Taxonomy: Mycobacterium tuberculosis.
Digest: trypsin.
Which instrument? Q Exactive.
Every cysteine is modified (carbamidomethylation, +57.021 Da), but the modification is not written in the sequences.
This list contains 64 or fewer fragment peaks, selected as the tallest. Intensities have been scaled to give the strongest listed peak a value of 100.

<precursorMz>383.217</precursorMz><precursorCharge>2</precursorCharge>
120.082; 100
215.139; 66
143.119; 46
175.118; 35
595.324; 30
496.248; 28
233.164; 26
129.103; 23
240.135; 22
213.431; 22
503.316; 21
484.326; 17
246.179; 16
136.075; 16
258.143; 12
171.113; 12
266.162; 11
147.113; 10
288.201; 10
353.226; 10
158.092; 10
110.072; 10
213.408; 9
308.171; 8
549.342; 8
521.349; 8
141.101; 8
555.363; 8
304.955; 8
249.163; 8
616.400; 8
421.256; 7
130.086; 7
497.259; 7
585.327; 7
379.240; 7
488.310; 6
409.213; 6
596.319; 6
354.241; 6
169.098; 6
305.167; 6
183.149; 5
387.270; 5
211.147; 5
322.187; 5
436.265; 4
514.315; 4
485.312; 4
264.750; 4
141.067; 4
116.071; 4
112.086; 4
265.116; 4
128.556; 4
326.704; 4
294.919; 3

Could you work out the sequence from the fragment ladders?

For precursor m/z 383.217 and charge 2+: neutral mass 764.419 Da.

y-ion series, C-terminus onward, starting at 19.018 (water plus a proton):
y1 175.118: +156.100 = R
y2 322.187: +147.069 = F
y3 409.213: +87.026 = S
y4 496.248: +87.035 = S
y5 595.324: +99.076 = V
Last y ion to whole peptide (MH+): 170.10 = a gap that may be A + V, or G + L/I (this step gives no order)

Sequence with mass gaps: [170.10 Da]VSSFR.

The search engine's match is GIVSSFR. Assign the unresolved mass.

170.10 = GI (calculated 170.106)
Peptide mass: 764.418 Da (calculated).

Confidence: 98%
Fragment annotation: 112.086 = immonium R-NH3 | 120.082 = immonium F | 143.119 = a2 | 158.092 = y1-NH3 | 171.113 = b2 | 175.118 = y1 | 305.167 = y2-NH3 | 322.187 = y2 | 409.213 = y3 | 496.248 = y4 | 595.324 = y5